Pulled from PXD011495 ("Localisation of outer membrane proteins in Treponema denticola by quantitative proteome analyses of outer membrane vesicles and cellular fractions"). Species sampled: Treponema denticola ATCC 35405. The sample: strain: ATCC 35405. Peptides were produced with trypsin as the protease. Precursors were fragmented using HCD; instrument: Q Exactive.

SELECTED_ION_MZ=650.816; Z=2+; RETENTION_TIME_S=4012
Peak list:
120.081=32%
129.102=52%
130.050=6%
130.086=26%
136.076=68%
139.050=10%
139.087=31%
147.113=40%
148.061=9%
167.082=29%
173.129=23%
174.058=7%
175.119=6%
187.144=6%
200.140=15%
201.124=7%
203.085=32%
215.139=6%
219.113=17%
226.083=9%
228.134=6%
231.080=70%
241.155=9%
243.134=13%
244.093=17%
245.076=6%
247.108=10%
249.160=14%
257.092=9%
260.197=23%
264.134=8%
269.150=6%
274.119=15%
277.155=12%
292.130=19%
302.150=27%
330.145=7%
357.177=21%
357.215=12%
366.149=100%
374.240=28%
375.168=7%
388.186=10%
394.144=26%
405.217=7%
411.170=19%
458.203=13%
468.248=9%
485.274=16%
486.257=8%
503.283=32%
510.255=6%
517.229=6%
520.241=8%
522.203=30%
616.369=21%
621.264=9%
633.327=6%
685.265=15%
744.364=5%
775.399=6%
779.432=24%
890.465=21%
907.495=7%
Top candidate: [+42.0106]-MGYQYIENLK (prob. 90%)
PTMs: acetylation on the N-terminus
Formula: C59H89N13O18S
Monoisotopic mass: 1299.6169 Da
Cleavages seen: 9 of 9
From protein: Cytoplasmic filament protein A (cfpA, Q73PF7)
Protein positions: 354-363
Organism: Treponema denticola
Observed mass: 1299.617 Da
Annotated peaks:
129.10  y1-H2O
130.09  y1-NH3
136.08  Imm-Y
147.11  y1
174.06  b1
200.14  internal-NL-CO
203.09  a2
215.14  internal-IE-CO
226.08  internal-EN-H2O
228.13  internal-NL
231.08  b2
243.13  internal-IE
244.09  internal-EN
249.16  internal-YI-CO
260.20  y2
264.13  internal-YQ-CO
277.16  internal-YI
292.13  internal-YQ
357.18  internal-IEN
357.22  y3-NH3
366.15  a3
374.24  y3
394.14  b3
405.22  internal-QYI
485.27  y4-H2O
486.26  y4-NH3
503.28  y4
520.24  internal-YIEN
522.20  b4
616.37  y5
685.27  b5
779.43  y6
890.47  y7-NH3
907.50  y7